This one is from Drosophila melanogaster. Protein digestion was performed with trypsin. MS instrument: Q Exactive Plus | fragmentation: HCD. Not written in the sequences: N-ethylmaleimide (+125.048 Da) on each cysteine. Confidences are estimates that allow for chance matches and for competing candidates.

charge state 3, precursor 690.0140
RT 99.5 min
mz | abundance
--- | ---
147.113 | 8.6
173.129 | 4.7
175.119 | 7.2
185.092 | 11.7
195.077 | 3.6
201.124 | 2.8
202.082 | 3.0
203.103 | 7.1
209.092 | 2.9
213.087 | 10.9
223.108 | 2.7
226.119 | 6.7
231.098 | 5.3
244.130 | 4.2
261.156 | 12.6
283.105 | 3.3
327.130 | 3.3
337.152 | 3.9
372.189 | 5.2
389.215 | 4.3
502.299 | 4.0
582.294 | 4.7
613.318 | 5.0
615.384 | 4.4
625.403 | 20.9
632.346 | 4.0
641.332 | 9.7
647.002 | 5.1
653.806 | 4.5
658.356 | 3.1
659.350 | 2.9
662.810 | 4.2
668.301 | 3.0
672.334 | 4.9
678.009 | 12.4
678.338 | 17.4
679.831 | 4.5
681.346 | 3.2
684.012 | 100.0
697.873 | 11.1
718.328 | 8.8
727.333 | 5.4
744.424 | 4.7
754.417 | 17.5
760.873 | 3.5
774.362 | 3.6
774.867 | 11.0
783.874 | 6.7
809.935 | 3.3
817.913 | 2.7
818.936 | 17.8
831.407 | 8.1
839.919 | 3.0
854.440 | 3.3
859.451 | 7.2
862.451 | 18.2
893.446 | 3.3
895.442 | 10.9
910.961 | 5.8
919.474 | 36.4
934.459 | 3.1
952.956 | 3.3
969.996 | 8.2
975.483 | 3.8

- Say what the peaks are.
  147.113 y1; 261.156 y2; 389.215 y3; 502.299 y4; 615.384 y5; 744.424 y6; 859.451 y7; 641.332 y10 2+; 697.873 y11 2+; 754.417 y12 2+; 818.936 y13 2+; 862.451 y14 2+; 919.474 y15 2+; 613.318 y15 3+; 969.996 y16 2+; 647.002 y16 3+; 231.098 b2; 662.810 b11 2+; 727.333 b12 2+; 783.874 b13 2+; 244.130 y2-NH3; 372.189 y3-NH3; 809.935 y13-H2O 2+; 910.961 y15-NH3 2+; 213.087 b2-H2O; 327.130 b3-H2O; 653.806 b11-H2O 2+; 718.328 b12-H2O 2+; 774.867 b13-H2O 2+; 831.407 b14-H2O 2+; 895.442 b15-H2O 2+; 952.956 b16-NH3 2+; 203.103 a2; 684.012 precursor-H2O 3+; 202.082 internal NS

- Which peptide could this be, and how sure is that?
  ETNSELLREHDELLQNK
Chance of being right: 0.99
Competing matches: none